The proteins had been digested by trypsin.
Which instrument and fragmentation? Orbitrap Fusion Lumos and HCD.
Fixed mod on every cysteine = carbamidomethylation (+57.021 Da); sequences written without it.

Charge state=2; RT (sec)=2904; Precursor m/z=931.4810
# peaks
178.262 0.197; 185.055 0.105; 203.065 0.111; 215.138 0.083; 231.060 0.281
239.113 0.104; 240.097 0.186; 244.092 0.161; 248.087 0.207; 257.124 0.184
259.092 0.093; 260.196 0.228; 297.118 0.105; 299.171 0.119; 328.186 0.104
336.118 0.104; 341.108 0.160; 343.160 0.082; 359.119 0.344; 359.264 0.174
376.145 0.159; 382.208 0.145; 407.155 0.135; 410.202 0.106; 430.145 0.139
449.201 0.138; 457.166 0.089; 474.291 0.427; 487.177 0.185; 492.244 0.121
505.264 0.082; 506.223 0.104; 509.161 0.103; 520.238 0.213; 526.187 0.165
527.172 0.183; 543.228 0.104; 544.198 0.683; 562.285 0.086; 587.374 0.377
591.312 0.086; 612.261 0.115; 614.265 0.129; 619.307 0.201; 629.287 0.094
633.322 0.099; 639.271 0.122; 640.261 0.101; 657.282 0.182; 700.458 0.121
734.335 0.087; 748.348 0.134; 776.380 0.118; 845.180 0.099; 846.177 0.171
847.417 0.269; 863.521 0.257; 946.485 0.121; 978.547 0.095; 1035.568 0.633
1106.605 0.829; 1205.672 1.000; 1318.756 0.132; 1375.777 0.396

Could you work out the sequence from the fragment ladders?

The precursor ion at m/z 931.4810 carries charge 2+, so its neutral mass is 1860.947 Da.

y series, C-terminal residue first, counted from water plus a proton (19.018):
y2 260.196: +241.178 = a mass that would fit K + L/I
y3 359.264: +99.068 = V
y4 474.291: +115.027 = D
y5 587.374: +113.083 = L/I
y6 700.458: +113.084 = L/I
y7 863.521: +163.063 = Y
y8 978.547: +115.026 = D
y9 1035.568: +57.021 = G
y10 1106.605: +71.037 = A
y11 1205.672: +99.067 = V
y12 1318.756: +113.084 = L/I
y13 1375.777: +57.021 = G
Spacing between the final y ion and MH+: 486.18 = a gap of unknown composition

The b series is read from the N-terminus and starts from a proton (1.007):
b2 231.060: +230.053 = perhaps D + D
b3 359.119: +128.059 = Q
b4 487.177: +128.058 = Q
b5 544.198: +57.021 = G
b6 657.282: +113.084 = L/I

That gives [230.053 Da]QQGLVAGDYLLDV[241.178 Da]; these steps do not settle the rest. Each L may be isoleucine.

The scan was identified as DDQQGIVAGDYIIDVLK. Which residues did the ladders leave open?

Gap 230.053 -> DD (230.054)
Gap 241.178 -> LK (241.179)
The peptide's calculated mass is 1860.947 Da.

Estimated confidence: very high
Ion assignments: 260.196: y2; 359.264: y3; 474.291: y4; 587.374: y5; 700.458: y6; 863.521: y7; 978.547: y8; 1035.568: y9; 1106.605: y10; 1205.672: y11; 1318.756: y12; 1375.777: y13; 231.060: b2; 359.119: b3; 487.177: b4; 544.198: b5; 657.282: b6; 341.108: b3-H2O; 526.187: b5-H2O; 527.172: b5-NH3; 639.271: b6-H2O; 640.261: b6-NH3; 203.065: a2; 629.287: a6; 244.092: int(DQ); 257.124: int(QQ); 299.171: int(QGI); 328.186: int(IDV); 336.118: int(GDY); 343.160: int(VAGD); 407.155: int(AGDY); 449.201: int(GDYI); 505.264: int(DYII)